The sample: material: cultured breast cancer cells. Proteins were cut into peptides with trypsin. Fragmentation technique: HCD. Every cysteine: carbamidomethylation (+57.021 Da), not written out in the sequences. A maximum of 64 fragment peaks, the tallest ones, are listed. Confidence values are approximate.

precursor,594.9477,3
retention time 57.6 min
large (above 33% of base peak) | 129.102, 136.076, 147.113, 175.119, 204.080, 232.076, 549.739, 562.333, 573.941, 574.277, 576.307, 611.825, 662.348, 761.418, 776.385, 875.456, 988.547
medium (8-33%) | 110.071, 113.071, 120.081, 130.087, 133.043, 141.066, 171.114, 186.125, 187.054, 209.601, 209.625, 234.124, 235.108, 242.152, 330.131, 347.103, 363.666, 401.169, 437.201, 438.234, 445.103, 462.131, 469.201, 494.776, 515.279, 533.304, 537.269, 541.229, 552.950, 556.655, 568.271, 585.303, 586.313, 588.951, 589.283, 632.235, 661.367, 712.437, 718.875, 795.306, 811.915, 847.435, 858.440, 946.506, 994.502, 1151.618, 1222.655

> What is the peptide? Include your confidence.
CADDVAYINVETKER
How sure: 0.99

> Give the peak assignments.
y1 +R = 175.119, y4 +TKE = 533.304, y5 +E = 662.348, y6 +V = 761.418, y7 +N = 875.456, y7++ = 438.234, y8 +I = 988.547, y8++ = 494.776, y9 +Y = 1151.618, y9++ = 576.307, y10 +A = 1222.655, y10++ = 611.825, y11++ +V = 661.367, y12++ +D = 718.875, y13++ +D = 776.385, y14++ +A = 811.915, b2 +CA = 232.076, b3 +D = 347.103, b4 +D = 462.131, b6 +VA = 632.235, b7 +Y = 795.306, y7-NH3 = 858.440, a1 = 133.043, a2 = 204.080, prec-H2O+++ = 588.951, prec-NH3+++ = 589.283, VA internal = 171.114, AY internal = 235.108, DDV internal = 330.131, ADDV internal = 401.169, imm. Y = 136.076

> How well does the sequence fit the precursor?
Against the calculated m/z of 594.9491, the error is -2.3 ppm.

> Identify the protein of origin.
GSK3B-interacting protein (GSKIP, Q9P0R6), residues 59 to 73.

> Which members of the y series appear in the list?
y1, y4, y5, y6, y7, y8, y9, y10, y11, y12, y13 and y14.